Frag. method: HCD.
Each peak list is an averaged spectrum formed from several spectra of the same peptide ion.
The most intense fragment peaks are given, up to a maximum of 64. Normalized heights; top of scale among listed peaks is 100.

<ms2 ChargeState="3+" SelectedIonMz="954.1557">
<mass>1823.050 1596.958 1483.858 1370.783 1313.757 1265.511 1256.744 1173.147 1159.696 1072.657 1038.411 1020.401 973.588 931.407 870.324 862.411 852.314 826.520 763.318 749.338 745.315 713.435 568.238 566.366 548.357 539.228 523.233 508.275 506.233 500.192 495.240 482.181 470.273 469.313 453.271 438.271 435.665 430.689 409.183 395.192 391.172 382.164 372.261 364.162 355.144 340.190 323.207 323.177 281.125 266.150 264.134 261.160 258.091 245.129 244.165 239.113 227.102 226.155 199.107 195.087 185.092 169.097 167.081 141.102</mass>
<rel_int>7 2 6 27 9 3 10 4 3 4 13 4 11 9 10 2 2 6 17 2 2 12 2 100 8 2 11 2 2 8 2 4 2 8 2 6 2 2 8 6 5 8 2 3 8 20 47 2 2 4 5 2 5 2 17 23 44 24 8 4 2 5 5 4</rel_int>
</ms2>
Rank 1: THTC(+57.02)P(+15.99)PC(+57.02)PAPELLGGPSVFLFPPKPK, 50% or THTC(+57.02)PP(+15.99)C(+57.02)PAPELLGGPSVFLFPPKPK, 50%
What each peak is (first sequence): 244.165 [y2], 372.261 [y3], 469.313 [y4], 566.366 [y5], 713.435 [y6], 826.520 [y7], 973.588 [y8], 1072.657 [y9], 1159.696 [y10], 1256.744 [y11], 1313.757 [y12], 1370.783 [y13], 1483.858 [y14], 1596.958 [y15], 1823.050 [y17], 239.113 [b2], 500.192 [b4], 870.324 [b7], 435.665 [b7 2+], 1038.411 [b9], 568.238 [b10 2+], 226.155 [y2-H2O], 482.181 [b4-H2O], 852.314 [b7-H2O], 1020.401 [b9-H2O], 141.102 [PA-CO internal], 167.081 [PS-H2O internal], 169.097 [PA internal], 185.092 [PS internal], 199.107 [PE-CO internal], 227.102 [PE internal], 245.129 [FP internal], 258.091 [PC(+57.02) internal], 261.160 [FL internal], 266.150 [PAP internal], 323.207 [PPK internal], 340.190 [PEL internal], 355.144 [PC(+57.02)P internal], 395.192 [PAPE internal], 453.271 [PELL internal], 470.273 [FPPK internal], 508.275 [PAPEL internal], 523.233 [PC(+57.02)PAP internal], 539.228 [P(+15.99)PC(+57.02)PA internal]